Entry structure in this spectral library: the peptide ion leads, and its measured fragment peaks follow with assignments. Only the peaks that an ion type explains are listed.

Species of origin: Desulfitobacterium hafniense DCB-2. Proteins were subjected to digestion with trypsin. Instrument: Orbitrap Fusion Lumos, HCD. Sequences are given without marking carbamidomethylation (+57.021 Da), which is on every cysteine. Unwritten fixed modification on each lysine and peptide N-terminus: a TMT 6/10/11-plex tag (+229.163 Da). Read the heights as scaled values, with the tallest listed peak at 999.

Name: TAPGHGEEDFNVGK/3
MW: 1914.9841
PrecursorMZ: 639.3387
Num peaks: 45
110.072 576 Imm-H
120.081 81 Imm-F
159.077 30 int. GE-28
167.093 27 int. GH-28
187.072 71 int. GE
195.088 65 int. GH
230.171 311 tag ion
262.119 40 int. FN
292.141 27 int. PGH
303.224 32 a1
331.219 141 b1
347.199 350 b5^2
366.705 26 b6-18^2
374.262 69 a2
375.710 394 b6^2
376.277 155 y1
384.246 29 b2-18
402.257 384 b2
431.142 29 int. GEED
431.226 33 b7-18^2
433.299 937 y2
440.232 295 b7^2
499.310 48 b3
504.753 160 b8^2
528.337 81 a4
532.368 380 y3
553.261 118 b9-18^2
556.332 999 b4
562.267 568 b9^2
629.385 69 y4-17
635.802 52 b10^2
646.411 312 y4
665.396 143 a5
683.818 37 b11-18^2
684.317 43 b11-18^2+i
692.823 85 b11^2
693.391 167 b5
750.412 43 b6
793.480 179 y5
879.453 35 b7
908.508 113 y6
1020.531 31 y7-17
1037.550 71 y7
1123.527 47 b9
1223.614 69 y9
Match probability: 99%

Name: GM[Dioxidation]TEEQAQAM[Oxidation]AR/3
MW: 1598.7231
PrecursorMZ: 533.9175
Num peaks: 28
101.071 160 Imm-Q
102.055 391 Imm-E
158.093 87 y1-17
175.119 283 y1
230.171 270 tag ion
246.157 138 y2
287.193 121 b1
329.194 77 y3-64
393.193 103 y3
400.232 351 y4-64
422.230 92 a2
450.224 399 b2
464.230 366 y4
523.277 399 a3
528.291 470 y5-64
551.272 554 b3
575.260 66 y5-17
592.289 285 y5
599.328 516 y6-64
652.320 267 a4
663.326 201 y6
680.315 999 b4
727.387 178 y7-64
781.363 191 a5
791.385 85 y7
809.358 523 b5
856.433 73 y8-64
937.416 168 b6
Match probability: 90%

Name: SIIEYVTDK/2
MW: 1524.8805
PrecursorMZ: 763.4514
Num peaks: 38
136.076 29 Imm-Y
199.181 22 int. II-28
227.176 25 int. II
230.171 999 tag ion
243.135 49 int. IE
265.119 26 int. EY-28
289.209 196 a1
293.114 29 int. EY
317.204 709 b1
356.219 30 int. IIE
376.278 850 y1
402.293 347 a2
406.199 33 int. IEY
412.278 79 b2-18
430.289 743 b2
474.279 22 y2-17
491.305 198 y2
515.378 127 a3
543.373 478 b3
592.353 456 y3
644.421 161 a4
654.406 23 b4-18
672.416 966 b4
691.422 284 y4
754.446 79 parent-18^2
807.485 180 a5
835.480 634 b5
854.486 367 y5
906.554 70 a6
934.549 341 b6
965.519 62 y6-18
983.529 356 y6
1017.586 27 b7-18
1035.597 92 b7
1096.614 310 y7
1132.614 41 b8-18
1150.625 289 b8
1209.698 111 y8
Match probability: 99%